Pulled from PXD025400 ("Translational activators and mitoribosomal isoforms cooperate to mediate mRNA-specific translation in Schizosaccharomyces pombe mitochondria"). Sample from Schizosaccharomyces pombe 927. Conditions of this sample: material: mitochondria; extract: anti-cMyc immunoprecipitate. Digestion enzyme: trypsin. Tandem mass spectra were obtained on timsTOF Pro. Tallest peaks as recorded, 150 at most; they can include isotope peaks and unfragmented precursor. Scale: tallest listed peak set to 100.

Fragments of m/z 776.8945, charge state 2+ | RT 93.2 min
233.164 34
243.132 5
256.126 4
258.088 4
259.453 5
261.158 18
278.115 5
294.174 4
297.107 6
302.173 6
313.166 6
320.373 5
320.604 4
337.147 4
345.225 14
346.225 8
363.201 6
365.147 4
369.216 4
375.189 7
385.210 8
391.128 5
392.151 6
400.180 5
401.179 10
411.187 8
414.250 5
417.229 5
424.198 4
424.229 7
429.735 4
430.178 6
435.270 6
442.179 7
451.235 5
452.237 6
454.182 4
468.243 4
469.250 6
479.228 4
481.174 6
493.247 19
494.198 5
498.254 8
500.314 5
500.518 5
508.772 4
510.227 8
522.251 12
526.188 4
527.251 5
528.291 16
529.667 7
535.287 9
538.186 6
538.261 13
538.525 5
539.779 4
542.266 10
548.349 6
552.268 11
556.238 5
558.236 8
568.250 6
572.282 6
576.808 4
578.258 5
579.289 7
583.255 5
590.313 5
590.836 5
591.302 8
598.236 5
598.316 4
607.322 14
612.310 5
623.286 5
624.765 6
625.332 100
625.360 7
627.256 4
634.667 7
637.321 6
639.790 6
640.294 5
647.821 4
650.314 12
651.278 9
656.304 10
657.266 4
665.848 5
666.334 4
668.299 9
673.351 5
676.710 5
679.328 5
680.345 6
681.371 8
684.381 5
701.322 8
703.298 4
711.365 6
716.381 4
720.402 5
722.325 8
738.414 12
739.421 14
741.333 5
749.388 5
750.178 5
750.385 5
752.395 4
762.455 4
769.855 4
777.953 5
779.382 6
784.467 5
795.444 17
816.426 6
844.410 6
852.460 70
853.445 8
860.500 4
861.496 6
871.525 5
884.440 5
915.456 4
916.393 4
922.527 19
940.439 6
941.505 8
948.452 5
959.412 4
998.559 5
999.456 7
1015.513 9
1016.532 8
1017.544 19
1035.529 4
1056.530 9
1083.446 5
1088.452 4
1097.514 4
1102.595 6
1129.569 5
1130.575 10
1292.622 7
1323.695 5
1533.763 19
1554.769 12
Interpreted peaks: 528.291 = y4 | 625.332 = y5 +P | 738.414 = y6 +I | 795.444 = y7 +G | 852.460 = y8 +G | 1015.513 = y9 +Y | 1129.569 = y10 +N | 1292.622 = y11 +Y | 261.158 = b2 +FI | 424.229 = b3 +Y | 538.261 = b4 +N | 701.322 = b5 +Y | 607.322 = y5-H2O | 720.402 = y6-H2O | 741.333 = b6-NH3 | 233.164 = a2 | 479.228 = internal PSFF
Best hit: FIYNYGGIPSFFK, 99%
Chemical formula: C79H105N15O18 | Error: -1.1 ppm | Matched intensity: 29% | Bond coverage: 8 of 12 | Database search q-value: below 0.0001 | Protein match: Uncharacterized mitochondrial carrier C8C9.12c (SPAC8C9.12c, O14281) | Measured neutral mass: 1551.774 Da | Order not shown by the fragments: F1-I2, S10-K13